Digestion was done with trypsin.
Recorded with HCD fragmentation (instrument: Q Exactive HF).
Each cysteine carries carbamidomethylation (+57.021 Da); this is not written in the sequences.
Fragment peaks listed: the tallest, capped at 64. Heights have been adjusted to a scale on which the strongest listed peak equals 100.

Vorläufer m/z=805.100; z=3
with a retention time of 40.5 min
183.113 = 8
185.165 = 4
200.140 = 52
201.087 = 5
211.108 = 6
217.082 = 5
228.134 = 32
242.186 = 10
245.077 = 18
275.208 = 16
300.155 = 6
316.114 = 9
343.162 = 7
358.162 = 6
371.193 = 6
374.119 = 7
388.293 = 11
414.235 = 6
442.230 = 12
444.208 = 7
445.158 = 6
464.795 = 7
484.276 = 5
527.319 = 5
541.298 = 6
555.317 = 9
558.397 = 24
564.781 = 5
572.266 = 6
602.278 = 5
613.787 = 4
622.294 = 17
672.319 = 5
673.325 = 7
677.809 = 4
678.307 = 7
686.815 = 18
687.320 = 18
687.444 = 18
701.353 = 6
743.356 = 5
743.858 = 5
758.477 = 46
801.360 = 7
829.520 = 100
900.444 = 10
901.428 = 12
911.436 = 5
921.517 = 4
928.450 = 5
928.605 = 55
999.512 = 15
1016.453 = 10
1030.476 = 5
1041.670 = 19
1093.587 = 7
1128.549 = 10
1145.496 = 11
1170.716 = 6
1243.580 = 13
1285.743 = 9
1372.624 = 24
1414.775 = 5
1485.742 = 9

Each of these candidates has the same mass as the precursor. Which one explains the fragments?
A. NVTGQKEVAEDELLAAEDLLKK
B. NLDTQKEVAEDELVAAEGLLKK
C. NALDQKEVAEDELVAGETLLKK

The answer is B, NLDTQKEVAEDELVAAEGLLKK.

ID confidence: secure
Annotated peaks:
275.208 → y2+
388.293 → y3+
558.397 → y5+
687.444 → y6+
758.477 → y7+
829.520 → y8+
464.795 → y9++
1041.670 → y10+
1170.716 → y11+
1285.743 → y12+
1414.775 → y13+
921.517 → y17++
1093.587 → y20++
228.134 → b2+
343.162 → b3+
444.208 → b4+
572.266 → b5+
999.512 → b9+
1128.549 → b10+
564.781 → b10++
1243.580 → b11+
622.294 → b11++
1372.624 → b12+
686.815 → b12++
743.356 → b13++
928.450 → b17++
211.108 → b2-NH3+
613.787 → b11-NH3++
677.809 → b12-H2O++
678.307 → b12-NH3++
200.140 → a2+
201.087 → int. AE
217.082 → int. DT
242.186 → int. LK
245.077 → int. ED
300.155 → int. EVA
316.114 → int. AED
358.162 → int. DEL
371.193 → int. VAAE
374.119 → int. EDE
445.158 → int. AEDE
687.320 → b12++ 13C
743.858 → b13++ 13C